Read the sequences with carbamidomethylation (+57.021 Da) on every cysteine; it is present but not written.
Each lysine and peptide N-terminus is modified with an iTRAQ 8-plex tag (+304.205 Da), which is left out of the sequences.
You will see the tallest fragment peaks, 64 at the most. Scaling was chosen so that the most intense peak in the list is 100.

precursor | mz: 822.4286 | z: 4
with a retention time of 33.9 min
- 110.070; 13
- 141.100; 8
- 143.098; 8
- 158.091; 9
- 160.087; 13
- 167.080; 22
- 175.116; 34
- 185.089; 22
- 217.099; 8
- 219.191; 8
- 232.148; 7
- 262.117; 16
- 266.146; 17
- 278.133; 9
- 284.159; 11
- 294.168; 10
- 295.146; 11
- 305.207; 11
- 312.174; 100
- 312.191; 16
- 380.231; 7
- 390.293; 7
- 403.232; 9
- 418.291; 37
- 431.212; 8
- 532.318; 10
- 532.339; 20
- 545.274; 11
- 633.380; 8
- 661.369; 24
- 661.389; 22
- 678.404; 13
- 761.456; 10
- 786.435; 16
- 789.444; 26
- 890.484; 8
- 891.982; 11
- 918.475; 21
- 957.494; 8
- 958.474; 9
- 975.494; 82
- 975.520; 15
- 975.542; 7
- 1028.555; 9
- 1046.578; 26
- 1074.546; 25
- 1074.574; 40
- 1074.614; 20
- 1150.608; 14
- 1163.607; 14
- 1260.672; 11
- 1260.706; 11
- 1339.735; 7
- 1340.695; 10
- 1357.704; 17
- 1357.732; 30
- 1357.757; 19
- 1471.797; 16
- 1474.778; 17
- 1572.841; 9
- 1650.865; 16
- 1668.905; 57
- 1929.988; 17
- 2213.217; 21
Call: LNEQEGVPSVFNPPPARPLQVNTADHR
Chance of being right: 0.99
Modified residues: only the fixed ones
Molecular formula: C137[13C]7H228N43[15N]O44
Monoisotopic mass: 3285.7161 Da
Backbone bonds with an ion: 15 of 26
Protein's organism: Mus musculus
Measured neutral mass: 3285.685 Da
Residues whose order the peaks leave open: P8-V10, P15-R17, P18-D25
What each peak is:
- 110.070; 13 = imm. H
- 141.100; 8 = ?
- 143.098; 8 = ?
- 158.091; 9 = y1-17
- 160.087; 13 = ?
- 167.080; 22 = ?
- 175.116; 34 = y1
- 185.089; 22 = ?
- 217.099; 8 = ?
- 219.191; 8 = ?
- 232.148; 7 = ?
- 262.117; 16 = internal FN
- 266.146; 17 = ?
- 278.133; 9 = ?
- 284.159; 11 = internal VPS
- 294.168; 10 = y2-18
- 295.146; 11 = y2-17
- 305.207; 11 = ?
- 312.174; 100 = y2
- 312.191; 16 = ?
- 380.231; 7 = ?
- 390.293; 7 = ?
- 403.232; 9 = ?
- 418.291; 37 = b1
- 431.212; 8 = ?
- 532.318; 10 = ?
- 532.339; 20 = b2
- 545.274; 11 = internal PSVFN
- 633.380; 8 = a3
- 661.369; 24 = ?
- 661.389; 22 = b3
- 678.404; 13 = ?
- 761.456; 10 = ?
- 786.435; 16 = y14(2+)
- 789.444; 26 = b4
- 890.484; 8 = a5
- 891.982; 11 = y16(2+)
- 918.475; 21 = b5
- 957.494; 8 = b6-18
- 958.474; 9 = b6-17
- 975.494; 82 = b6
- 975.520; 15 = ?
- 975.542; 7 = ?
- 1028.555; 9 = ?
- 1046.578; 26 = a7
- 1074.546; 25 = ?
- 1074.574; 40 = b7
- 1074.614; 20 = ?
- 1150.608; 14 = y10
- 1163.607; 14 = ?
- 1260.672; 11 = ?
- 1260.706; 11 = ?
- 1339.735; 7 = b10-18
- 1340.695; 10 = b10-17
- 1357.704; 17 = ?
- 1357.732; 30 = b10
- 1357.757; 19 = ?
- 1471.797; 16 = ?
- 1474.778; 17 = y13
- 1572.841; 9 = ?
- 1650.865; 16 = y15-18
- 1668.905; 57 = y15
- 1929.988; 17 = y17
- 2213.217; 21 = ?

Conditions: Derived from Mus musculus. Sample conditions: material: cultured fibroblast cells; time: 24 h treatment; medium: DMEM with 10% fetal bovine serum; mixed in run: normal NIH-3T3 and Ras-transformed NIH-3T3 cells treated with vehicle (DMSO), geldanamycin, PU-H71 or pochoxime A. Protease: trypsin. Spectra were acquired on TripleTOF 5600.